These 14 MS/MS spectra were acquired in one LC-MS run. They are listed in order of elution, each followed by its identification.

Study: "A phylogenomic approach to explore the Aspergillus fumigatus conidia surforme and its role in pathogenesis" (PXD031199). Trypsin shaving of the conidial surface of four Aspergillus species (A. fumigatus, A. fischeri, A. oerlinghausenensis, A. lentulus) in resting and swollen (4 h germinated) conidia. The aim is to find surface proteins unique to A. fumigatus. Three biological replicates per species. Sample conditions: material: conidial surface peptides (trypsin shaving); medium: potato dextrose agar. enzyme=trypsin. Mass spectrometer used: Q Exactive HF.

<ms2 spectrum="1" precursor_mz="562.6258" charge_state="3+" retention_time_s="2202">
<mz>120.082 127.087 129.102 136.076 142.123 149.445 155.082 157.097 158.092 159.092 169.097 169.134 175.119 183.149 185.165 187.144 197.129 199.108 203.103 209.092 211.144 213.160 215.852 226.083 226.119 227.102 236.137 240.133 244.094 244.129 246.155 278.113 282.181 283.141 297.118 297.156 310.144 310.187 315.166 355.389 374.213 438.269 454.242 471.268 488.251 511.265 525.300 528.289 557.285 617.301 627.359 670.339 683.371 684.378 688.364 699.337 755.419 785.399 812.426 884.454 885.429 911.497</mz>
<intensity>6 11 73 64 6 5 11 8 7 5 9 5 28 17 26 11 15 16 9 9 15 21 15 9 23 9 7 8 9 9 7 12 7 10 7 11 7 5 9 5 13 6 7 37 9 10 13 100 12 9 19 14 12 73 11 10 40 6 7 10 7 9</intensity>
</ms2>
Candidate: DKAPLYNEAGVGPQAR, confident
Modified residues: none | Matched intensity: 72%
Annotation: y5+ at 528.29 | y7+ at 684.38 | GV-CO internal at 129.10 | immonium Y at 136.08 | y8+ at 755.42 | y4+ at 471.27 | y1+ at 175.12 | b2-H2O+ at 226.12 | y6+ at 627.36 | PL-CO internal at 183.15 | PL internal at 211.14 | b5+ at 525.30 | y3+ at 374.21 | YN internal at 278.11 | b6+ at 688.36 | b3-H2O+ at 297.16 | GP-CO internal at 127.09 | GP internal at 155.08 | y9+ at 884.45 | y5-NH3+ at 511.27 | GPQ internal at 283.14 | b3+ at 315.17 | b2+ at 244.13 | b2-NH3+ at 227.10 | NE internal at 244.09 | AP internal at 169.10 | NE-H2O internal at 226.08 | PLYN internal at 488.25 | GV internal at 157.10 | y4-NH3+ at 454.24 | y2+ at 246.16 | y1-NH3+ at 158.09 | y4++ at 236.14 | APL internal at 282.18

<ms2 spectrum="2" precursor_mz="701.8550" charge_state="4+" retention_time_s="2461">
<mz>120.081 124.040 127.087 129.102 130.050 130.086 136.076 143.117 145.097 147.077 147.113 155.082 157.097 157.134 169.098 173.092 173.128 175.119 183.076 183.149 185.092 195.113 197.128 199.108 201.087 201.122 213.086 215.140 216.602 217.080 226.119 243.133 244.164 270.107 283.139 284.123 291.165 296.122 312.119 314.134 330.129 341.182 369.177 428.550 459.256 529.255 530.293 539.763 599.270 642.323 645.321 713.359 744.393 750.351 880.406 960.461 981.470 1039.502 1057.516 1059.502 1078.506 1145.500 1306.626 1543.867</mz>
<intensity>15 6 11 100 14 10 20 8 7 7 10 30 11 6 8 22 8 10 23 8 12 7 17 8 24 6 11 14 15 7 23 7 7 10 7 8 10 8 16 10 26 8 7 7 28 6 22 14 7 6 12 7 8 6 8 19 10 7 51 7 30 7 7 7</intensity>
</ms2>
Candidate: EAEIPPERETVGPDVKPSEVDAPAGSK, fairly confident
Modified residues: none | Matched intensity: 53%
Annotation: y1-H2O+ at 129.10 | y11+ at 1057.52 | y5+ at 459.26 | b3+ at 330.13 | b2+ at 201.09 | b2-H2O+ at 183.08 | PAG internal at 226.12 | a2+ at 173.09 | y6+ at 530.29 | y10+ at 960.46 | b3-H2O+ at 312.12 | y7+ at 645.32 | y1-NH3+ at 130.09 | GPD internal at 270.11 | PSE internal at 314.13 | y3+ at 291.17 | y1+ at 147.11 | y8+ at 744.39 | PSE-H2O internal at 296.12 | DAP internal at 284.12 | VGPD internal at 369.18 | PSEVDA internal at 599.27 | y11-H2O+ at 1039.50

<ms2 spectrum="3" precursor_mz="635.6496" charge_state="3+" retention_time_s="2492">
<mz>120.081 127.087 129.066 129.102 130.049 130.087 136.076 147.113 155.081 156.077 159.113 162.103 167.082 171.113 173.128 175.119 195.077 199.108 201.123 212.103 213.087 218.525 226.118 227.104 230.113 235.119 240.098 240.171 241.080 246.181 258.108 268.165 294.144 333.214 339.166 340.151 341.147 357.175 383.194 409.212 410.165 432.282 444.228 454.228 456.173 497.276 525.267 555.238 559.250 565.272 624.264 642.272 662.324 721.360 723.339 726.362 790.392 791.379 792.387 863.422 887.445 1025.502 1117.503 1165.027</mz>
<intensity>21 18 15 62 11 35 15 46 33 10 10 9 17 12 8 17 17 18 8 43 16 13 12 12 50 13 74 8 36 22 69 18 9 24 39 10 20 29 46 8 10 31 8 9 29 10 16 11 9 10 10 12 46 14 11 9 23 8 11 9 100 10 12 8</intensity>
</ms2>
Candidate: QEVPGLDAAHPGGEDVSVK, confident
Modified residues: none | Matched intensity: 69%
Annotation: y9+ at 887.45 | b2-H2O+ at 240.10 | b2+ at 258.11 | y1-H2O+ at 129.10 | a2+ at 230.11 | EVPG internal at 383.19 | y1+ at 147.11 | PGG internal at 212.10 | b3-H2O+ at 339.17 | b2-NH3+ at 241.08 | y1-NH3+ at 130.09 | PG internal at 155.08 | y4+ at 432.28 | PGGED internal at 456.17 | b3+ at 357.18 | y3+ at 333.21 | y8+ at 790.39 | y2+ at 246.18 | PGGE internal at 341.15 | PG-CO internal at 127.09 | PGL internal at 268.17 | PGLDAA internal at 525.27 | HP internal at 235.12 | GL internal at 171.11 | b8-H2O+ at 792.39 | PGGEDV internal at 555.24 | b3-NH3+ at 340.15 | b4+ at 454.23 | b9-H2O+ at 863.42 | y15++ at 726.36 | y9++ at 444.23

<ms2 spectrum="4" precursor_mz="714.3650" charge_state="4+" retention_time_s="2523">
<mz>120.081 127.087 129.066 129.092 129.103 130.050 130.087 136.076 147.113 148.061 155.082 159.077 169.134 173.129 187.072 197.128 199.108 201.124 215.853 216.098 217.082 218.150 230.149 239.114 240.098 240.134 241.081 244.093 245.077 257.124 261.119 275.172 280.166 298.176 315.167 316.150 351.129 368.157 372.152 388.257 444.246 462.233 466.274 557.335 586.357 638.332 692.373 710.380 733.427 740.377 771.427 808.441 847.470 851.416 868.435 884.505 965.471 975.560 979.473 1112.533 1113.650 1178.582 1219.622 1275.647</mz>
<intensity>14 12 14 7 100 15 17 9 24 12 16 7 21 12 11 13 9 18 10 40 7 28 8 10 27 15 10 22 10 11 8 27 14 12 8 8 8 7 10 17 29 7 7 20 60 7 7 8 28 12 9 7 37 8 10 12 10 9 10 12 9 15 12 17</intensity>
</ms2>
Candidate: GGEQQQQQRGAAPVTVDEKNFPTLGAK, confident
Modified residues: none | Matched intensity: 51%
Annotation: y1-H2O+ at 129.10 | y6+ at 586.36 | a3+ at 216.10 | y8+ at 847.47 | y7+ at 733.43 | y2+ at 218.15 | y3+ at 275.17 | y1+ at 147.11 | b3+ at 244.09 | y2-NH3+ at 201.12 | y4+ at 388.26 | y1-NH3+ at 130.09 | AAP internal at 240.13 | immonium F at 120.08 | PVT-H2O internal at 280.17 | PVT internal at 298.18 | b4+ at 372.15 | y9+ at 975.56 | TVD internal at 316.15 | y13++ at 710.38 | y15++ at 808.44

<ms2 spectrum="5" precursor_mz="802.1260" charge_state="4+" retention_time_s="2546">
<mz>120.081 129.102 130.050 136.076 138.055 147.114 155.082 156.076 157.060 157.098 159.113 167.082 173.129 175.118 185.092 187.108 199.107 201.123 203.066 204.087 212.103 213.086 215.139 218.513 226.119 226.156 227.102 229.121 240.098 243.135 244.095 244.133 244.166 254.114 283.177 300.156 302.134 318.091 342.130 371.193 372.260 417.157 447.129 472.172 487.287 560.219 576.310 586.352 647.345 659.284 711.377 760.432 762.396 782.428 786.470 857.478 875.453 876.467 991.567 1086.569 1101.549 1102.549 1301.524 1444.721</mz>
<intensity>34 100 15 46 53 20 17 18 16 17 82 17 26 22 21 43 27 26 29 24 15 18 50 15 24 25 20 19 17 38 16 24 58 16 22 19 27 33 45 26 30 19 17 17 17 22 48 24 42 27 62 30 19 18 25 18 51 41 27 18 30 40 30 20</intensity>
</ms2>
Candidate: LEDSDVIDDSNSPSSTVTEENNASIVDKPK, fairly confident
Modified residues: none | Matched intensity: 27%
Annotation: y1-H2O+ at 129.10 | y2+ at 244.17 | a2+ at 215.14 | y21++ at 1102.55 | b2+ at 243.14 | y3+ at 372.26 | b6+ at 659.28 | y2-H2O+ at 226.16 | y7+ at 786.47 | y5+ at 586.35 | b5+ at 560.22 | y1+ at 147.11 | y13+ at 1444.72 | y4+ at 487.29

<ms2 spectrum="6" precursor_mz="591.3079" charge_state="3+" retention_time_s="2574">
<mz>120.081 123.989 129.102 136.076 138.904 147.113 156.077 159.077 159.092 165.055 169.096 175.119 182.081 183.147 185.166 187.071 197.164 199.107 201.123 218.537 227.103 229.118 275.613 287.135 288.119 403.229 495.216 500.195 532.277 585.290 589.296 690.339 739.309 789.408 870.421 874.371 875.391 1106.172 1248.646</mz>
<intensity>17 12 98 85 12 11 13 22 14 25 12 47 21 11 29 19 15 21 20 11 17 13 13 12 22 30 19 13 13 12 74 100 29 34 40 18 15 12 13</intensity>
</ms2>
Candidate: KIEPDGTEIVTGEVER, fairly confident
Modified residues: none | Matched intensity: 38%
Annotation: y6+ at 690.34 | y5+ at 589.30 | y1+ at 175.12 | b8+ at 870.42 | y7+ at 789.41 | y3+ at 403.23 | GTE internal at 288.12 | PDGTE internal at 500.20 | y4+ at 532.28 | y2-NH3+ at 287.14

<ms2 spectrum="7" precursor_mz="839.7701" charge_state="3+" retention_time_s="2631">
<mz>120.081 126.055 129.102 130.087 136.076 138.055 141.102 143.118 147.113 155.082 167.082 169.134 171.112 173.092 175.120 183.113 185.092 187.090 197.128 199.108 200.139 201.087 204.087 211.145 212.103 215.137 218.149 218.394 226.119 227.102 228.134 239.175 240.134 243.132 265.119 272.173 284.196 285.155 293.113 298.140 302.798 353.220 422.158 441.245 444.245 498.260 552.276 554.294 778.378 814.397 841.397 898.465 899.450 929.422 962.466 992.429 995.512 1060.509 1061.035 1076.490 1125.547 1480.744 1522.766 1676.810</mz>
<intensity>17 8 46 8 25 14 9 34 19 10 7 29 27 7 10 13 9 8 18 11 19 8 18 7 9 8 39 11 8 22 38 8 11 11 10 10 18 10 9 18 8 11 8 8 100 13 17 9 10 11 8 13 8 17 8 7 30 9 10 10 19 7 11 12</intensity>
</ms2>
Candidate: GLINPVGEGEERTVAPPSAAQPEAK, fairly confident
Modified residues: none | Matched intensity: 43%
Annotation: y4+ at 444.25 | y1-H2O+ at 129.10 | y2+ at 218.15 | a2+ at 143.12 | y10+ at 995.51 | b2+ at 171.11 | y2-H2O+ at 200.14 | y1+ at 147.11 | b3+ at 284.20 | PEA internal at 298.14 | PPSAAQ internal at 552.28 | y10++ at 498.26 | y9+ at 898.47 | b15+ at 1522.77 | y5-H2O+ at 554.29 | y1-NH3+ at 130.09 | y19++ at 962.47

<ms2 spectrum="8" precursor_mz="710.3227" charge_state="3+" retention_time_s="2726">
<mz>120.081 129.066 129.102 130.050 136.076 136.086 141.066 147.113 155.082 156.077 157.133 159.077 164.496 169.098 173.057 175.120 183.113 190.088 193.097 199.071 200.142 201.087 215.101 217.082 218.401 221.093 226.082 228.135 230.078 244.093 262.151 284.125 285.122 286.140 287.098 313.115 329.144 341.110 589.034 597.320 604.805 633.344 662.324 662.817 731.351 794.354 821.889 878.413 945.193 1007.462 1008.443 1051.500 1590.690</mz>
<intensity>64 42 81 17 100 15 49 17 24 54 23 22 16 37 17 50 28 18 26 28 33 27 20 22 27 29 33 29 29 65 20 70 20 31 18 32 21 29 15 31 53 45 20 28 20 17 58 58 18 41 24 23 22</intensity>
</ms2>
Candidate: AGDNEGYVDAIEFDTNRSR, fairly confident
Modified residues: none | Matched intensity: 43%
Annotation: immonium Y at 136.08 | b3+ at 244.09 | immonium F at 120.08 | y7-NH3+ at 878.41 | y14++ at 821.89 | y10++ at 604.81 | y1+ at 175.12 | y5+ at 633.34 | b2+ at 129.07 | y8-NH3+ at 1007.46 | b3-H2O+ at 226.08 | VDA internal at 286.14 | b4-NH3+ at 341.11 | y6-NH3+ at 731.35 | y11++ at 662.32 | y2+ at 262.15 | GDN internal at 287.10

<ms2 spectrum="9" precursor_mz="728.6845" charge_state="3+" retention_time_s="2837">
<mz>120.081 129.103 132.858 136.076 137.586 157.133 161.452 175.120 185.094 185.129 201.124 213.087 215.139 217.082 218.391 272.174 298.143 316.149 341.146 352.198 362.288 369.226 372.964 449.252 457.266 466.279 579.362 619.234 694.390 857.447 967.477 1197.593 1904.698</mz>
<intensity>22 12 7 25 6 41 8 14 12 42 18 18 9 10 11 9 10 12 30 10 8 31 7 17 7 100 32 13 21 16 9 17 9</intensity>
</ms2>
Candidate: AIVTDVDDGTPDQYDLPPPR, fairly confident
Modified residues: none | Matched intensity: 80%
Annotation: y4+ at 466.28 | b2+ at 185.13 | a2+ at 157.13 | y5+ at 579.36 | y3+ at 369.23 | PDQ internal at 341.15 | immonium Y at 136.08 | y6+ at 694.39 | PD internal at 213.09 | VT internal at 201.12 | y4-NH3+ at 449.25 | y10+ at 1197.59 | y7+ at 857.45 | y1+ at 175.12 | PDQYD internal at 619.23 | PD-CO internal at 185.09 | VTD internal at 316.15 | TD internal at 217.08 | y3-NH3+ at 352.20 | y2+ at 272.17

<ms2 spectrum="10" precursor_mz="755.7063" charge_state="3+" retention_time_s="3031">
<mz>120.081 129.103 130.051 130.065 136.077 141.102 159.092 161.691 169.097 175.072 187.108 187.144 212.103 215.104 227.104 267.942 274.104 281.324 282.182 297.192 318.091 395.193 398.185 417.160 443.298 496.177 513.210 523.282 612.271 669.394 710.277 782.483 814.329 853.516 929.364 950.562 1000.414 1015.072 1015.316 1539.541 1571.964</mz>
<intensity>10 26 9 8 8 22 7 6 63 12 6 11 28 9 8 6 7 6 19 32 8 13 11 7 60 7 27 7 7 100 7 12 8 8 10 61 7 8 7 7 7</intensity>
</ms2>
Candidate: DSPNWDVDSDALPAIPEPAKK, fairly confident
Modified residues: none | Matched intensity: 80%
Annotation: y6+ at 669.39 | PA internal at 169.10 | y9+ at 950.56 | y4+ at 443.30 | PAK internal at 297.19 | PN internal at 212.10 | PNWD internal at 513.21 | y1-H2O+ at 129.10 | PA-CO internal at 141.10 | ALP internal at 282.18 | PEPA internal at 395.19 | y7+ at 782.48 | a2+ at 175.07 | PNW internal at 398.19 | b8+ at 929.36 | DV internal at 215.10 | y8+ at 853.52 | PE internal at 227.10 | DSD internal at 318.09 | immonium W at 159.09 | SDA internal at 274.10 | DVDS internal at 417.16 | DV-CO internal at 187.11

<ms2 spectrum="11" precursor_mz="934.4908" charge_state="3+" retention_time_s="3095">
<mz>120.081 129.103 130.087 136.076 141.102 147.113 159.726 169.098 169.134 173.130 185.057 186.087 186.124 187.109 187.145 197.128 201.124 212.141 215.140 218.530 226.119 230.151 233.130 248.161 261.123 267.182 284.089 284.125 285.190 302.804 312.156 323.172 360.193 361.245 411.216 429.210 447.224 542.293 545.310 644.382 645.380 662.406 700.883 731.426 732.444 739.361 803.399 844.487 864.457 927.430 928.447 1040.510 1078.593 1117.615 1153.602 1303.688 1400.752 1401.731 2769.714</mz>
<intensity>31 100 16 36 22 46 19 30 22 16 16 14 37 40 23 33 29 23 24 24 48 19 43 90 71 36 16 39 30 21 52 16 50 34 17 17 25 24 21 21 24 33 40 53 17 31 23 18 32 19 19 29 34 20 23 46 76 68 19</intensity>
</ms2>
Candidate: GKVPYVSIQDGEQPPQTLSDSTLITK, confident
Modified residues: none | Matched intensity: 48%
Annotation: y1-H2O+ at 129.10 | y2+ at 248.16 | y13+ at 1400.75 | VPY internal at 360.19 | y1+ at 147.11 | y12+ at 1303.69 | y13++ at 700.88 | b2+ at 186.12 | b3-H2O+ at 267.18 | immonium Y at 136.08 | y10+ at 1078.59 | y3+ at 361.25 | y6+ at 662.41 | y8+ at 864.46 | b2-NH3+ at 169.10 | b3+ at 285.19 | PYVS internal at 447.22 | y6-NH3+ at 645.38 | b6+ at 644.38 | b5+ at 545.31 | y2-H2O+ at 230.15 | b8+ at 844.49 | QPP internal at 323.17 | y1-NH3+ at 130.09

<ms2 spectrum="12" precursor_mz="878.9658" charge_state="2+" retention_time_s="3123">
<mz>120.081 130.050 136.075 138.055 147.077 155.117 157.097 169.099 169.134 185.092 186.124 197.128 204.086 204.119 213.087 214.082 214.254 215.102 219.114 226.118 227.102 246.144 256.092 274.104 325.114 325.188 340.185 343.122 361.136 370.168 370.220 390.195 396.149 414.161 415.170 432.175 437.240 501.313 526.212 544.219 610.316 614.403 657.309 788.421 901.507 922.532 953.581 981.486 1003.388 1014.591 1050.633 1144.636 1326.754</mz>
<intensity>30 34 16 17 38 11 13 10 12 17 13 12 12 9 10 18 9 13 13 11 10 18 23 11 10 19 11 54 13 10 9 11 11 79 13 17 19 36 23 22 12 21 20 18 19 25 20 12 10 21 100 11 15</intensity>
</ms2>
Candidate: [Acetyl]-SSGSAFQPPIEIPTRK, confident
Modified residues: acetylation on the N-terminus | Matched intensity: 47%
Annotation: y9+ at 1050.63 | b5-H2O+ at 414.16 | b4-H2O+ at 343.12 | y4+ at 501.31 | b1+ at 130.05 | immonium F at 120.08 | b3-H2O+ at 256.09 | y5+ at 614.40 | y8+ at 953.58 | PPIE internal at 437.24 | b5+ at 432.18 | b4+ at 361.14 | AF internal at 219.11 | QP internal at 226.12 | b3+ at 274.10 | PIE internal at 340.19

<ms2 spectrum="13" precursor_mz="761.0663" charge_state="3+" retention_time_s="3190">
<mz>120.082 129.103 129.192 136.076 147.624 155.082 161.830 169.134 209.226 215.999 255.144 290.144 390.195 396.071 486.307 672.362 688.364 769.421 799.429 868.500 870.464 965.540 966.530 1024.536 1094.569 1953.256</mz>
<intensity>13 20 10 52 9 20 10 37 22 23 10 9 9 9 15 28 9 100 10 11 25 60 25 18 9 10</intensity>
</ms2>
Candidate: KPPFTVEAPGYEPVPGETIPR, fairly confident
Modified residues: none | Matched intensity: 65%
Annotation: y7+ at 769.42 | y9+ at 965.54 | immonium Y at 136.08 | y6+ at 672.36 | b8+ at 870.46 | PG internal at 155.08 | b10+ at 1024.54 | y4+ at 486.31 | immonium F at 120.08 | y8+ at 868.50 | b7+ at 799.43 | y2-NH3+ at 255.14 | y10+ at 1094.57

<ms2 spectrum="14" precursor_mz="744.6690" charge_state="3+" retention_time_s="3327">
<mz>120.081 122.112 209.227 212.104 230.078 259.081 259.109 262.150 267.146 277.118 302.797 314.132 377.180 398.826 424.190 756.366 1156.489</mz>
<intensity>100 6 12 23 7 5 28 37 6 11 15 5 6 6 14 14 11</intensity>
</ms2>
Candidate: [Acetyl]-SFFIDNPNVGNNDHLEDSR, fairly confident
Modified residues: acetylation on the N-terminus | Matched intensity: 82%
Annotation: immonium F at 120.08 | y2+ at 262.15 | b2-H2O+ at 259.11 | NP internal at 212.10 | y6+ at 756.37 | b3+ at 424.19 | b2+ at 277.12 | y10+ at 1156.49 | DN internal at 230.08 | y3+ at 377.18